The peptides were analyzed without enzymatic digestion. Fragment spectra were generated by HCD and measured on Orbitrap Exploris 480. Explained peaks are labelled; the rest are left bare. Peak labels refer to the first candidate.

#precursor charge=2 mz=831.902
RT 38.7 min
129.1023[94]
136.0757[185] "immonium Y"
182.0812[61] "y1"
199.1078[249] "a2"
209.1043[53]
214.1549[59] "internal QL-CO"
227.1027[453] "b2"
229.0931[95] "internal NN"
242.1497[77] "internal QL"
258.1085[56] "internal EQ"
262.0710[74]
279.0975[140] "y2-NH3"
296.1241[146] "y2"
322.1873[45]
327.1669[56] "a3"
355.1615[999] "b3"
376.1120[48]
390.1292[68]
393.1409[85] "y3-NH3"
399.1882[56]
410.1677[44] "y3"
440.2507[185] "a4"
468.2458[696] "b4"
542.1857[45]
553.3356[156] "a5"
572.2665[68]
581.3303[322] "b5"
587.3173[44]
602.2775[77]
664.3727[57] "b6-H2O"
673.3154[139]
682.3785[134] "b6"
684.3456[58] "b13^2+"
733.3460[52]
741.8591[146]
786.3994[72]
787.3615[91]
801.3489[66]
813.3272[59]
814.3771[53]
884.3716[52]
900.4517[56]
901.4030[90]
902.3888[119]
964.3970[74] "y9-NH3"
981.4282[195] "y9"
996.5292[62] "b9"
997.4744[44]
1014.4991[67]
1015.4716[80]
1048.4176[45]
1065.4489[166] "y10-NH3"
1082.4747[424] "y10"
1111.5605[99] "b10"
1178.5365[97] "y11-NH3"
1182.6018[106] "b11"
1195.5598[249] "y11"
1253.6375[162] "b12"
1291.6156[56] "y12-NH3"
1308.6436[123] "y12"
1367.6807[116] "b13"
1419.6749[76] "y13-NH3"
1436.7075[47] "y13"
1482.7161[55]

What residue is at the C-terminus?
Y = tyrosine.

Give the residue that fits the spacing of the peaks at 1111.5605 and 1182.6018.
Measured gap 71.0413 versus residue mass 71.0371: a match to alanine (A).

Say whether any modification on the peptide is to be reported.
No, none to report.

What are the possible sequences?
PEQLITGKEDAANNY (high, 99%)

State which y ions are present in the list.
y1, y2, y3, y9, y10, y11, y12 and y13.

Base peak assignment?
The peak at m/z 355.1615 is assigned to b3, which represents the first 3 residues (PEQ), charge 1+.

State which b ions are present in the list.
b2, b3, b4, b5, b6, b9, b10, b11, b12 and b13.